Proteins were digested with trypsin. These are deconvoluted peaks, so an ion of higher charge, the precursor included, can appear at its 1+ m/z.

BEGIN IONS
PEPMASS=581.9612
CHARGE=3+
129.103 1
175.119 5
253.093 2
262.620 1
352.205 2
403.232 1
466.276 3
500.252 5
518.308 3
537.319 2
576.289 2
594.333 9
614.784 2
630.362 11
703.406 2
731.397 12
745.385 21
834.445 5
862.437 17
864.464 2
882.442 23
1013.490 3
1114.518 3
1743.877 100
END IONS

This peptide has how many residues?
A total of 15 residues.

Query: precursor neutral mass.
The expression (m/z − 1.00728) × 3 evaluates to 1742.862 Da.

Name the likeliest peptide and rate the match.
[Acetyl]-AVRPQHMHDGGIVER, 99%

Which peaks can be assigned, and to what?
175.12 is y1, 253.09 is internal HD, 403.23 is y3, 466.28 is b4, 500.25 is b8++, 576.29 is p-NH3+++, 594.33 is b5, 614.78 is b11++, 630.36 is y6, 703.41 is a6, 731.40 is b6, 745.39 is y7, 834.45 is a7, 862.44 is b7, 882.44 is y8, 1013.49 is y9, 1114.52 is b9, 1743.88 is p

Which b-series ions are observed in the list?
b4, b5, b6, b7, b8, b9 and b11.

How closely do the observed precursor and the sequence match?
Calculated m/z: 581.9618; error: -1.0 ppm.

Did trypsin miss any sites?
Zero missed sites.